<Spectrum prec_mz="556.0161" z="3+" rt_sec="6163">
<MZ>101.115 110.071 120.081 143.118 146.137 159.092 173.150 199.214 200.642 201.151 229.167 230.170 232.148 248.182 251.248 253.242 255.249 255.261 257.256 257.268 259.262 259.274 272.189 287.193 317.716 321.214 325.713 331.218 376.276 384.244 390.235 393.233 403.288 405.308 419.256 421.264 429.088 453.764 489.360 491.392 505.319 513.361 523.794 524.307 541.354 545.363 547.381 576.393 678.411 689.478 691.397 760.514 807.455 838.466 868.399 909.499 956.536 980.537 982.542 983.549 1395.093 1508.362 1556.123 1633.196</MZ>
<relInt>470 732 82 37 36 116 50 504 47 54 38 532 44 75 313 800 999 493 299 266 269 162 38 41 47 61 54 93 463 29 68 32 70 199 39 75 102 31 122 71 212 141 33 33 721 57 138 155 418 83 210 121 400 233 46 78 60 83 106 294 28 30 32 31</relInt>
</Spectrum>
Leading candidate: [TMT6plex]-TPLHEVALSIK[TMT6plex], 0.99
Theoretical neutral mass: 1665.0231 Da
Precursor mass error: +2.0 ppm
Species: Cyprinodon variegatus
Measured neutral mass: 1665.026 Da
Matched peaks: 376.28 = y1 +K[TMT6plex], 489.36 = y2 +I, 576.39 = y3 +S, 689.48 = y4 +L, 760.51 = y5 +A, 331.22 = b1 +[TMT6plex]-T, 541.35 = b3 +PL, 678.41 = b4 +H, 807.46 = b5 +E, 453.76 = b6^2 +V, 513.36 = a3, 110.07 = imm. H, 230.17 = intact tag

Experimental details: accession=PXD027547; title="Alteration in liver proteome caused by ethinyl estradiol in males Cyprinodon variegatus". Derived from Cyprinodon variegatus. Conditions of this sample: run type: fraction series; material: liver; sex: male; TMT mix: 5 ethinyl estradiol 100 ng/L pools and 5 solvent control (DMSO) pools; time: 7 days exposure. Proteins were subjected to digestion with trypsin. Spectra from LTQ Orbitrap Elite.